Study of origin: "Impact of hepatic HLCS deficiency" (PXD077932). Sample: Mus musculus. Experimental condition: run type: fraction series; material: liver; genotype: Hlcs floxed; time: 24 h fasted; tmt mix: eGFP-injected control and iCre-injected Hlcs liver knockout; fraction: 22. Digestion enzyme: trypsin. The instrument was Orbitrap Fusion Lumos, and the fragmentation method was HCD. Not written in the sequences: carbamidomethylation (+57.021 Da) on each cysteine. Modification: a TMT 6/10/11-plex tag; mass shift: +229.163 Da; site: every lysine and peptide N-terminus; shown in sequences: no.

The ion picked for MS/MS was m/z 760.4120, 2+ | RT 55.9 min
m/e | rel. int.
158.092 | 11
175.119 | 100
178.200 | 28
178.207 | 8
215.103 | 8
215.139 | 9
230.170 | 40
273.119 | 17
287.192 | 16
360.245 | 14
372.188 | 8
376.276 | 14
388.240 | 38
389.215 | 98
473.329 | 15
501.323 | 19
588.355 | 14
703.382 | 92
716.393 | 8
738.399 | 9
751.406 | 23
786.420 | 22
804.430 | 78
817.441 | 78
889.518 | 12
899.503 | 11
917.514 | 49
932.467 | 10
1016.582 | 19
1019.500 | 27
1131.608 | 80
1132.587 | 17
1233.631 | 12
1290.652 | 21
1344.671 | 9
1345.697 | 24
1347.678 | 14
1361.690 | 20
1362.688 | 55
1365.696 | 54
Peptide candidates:
1. GTISDTIVDVDR (99%)
PTMs: only the fixed ones | Calculated mass: 1518.8092 Da | Precursor mass error: +0.1 ppm | Explained intensity: 81% | Bond coverage: 10 of 11 | Protein: Dehydrogenase/reductase SDR family member 7B (Dhrs7b, Q99J47) | Protein's organism: Mus musculus | Order taken from the database: V10-D11
Ions assigned:
| m/z | ion |
|---|---|
| 158.092 | y1-NH3 |
| 175.119 | y1 |
| 215.103 | internal VD |
| 215.139 | internal TI |
| 230.170 | tag ion |
| 273.119 | y2-NH3 |
| 287.192 | b1 |
| 360.245 | a2 |
| 372.188 | y3-NH3 |
| 388.240 | b2 |
| 389.215 | y3 |
| 473.329 | a3 |
| 501.323 | b3 |
| 588.355 | b4 |
| 703.382 | b5 |
| 716.393 | y6 |
| 751.406 | precursor-H2O 2+ |
| 786.420 | b6-H2O |
| 804.430 | b6 |
| 817.441 | y7 |
| 889.518 | a7 |
| 899.503 | b7-H2O |
| 917.514 | b7 |
| 932.467 | y8 |
| 1016.582 | b8 |
| 1019.500 | y9 |
| 1131.608 | b9 |
| 1132.587 | y10 |
| 1233.631 | y11 |
| 1345.697 | b11 |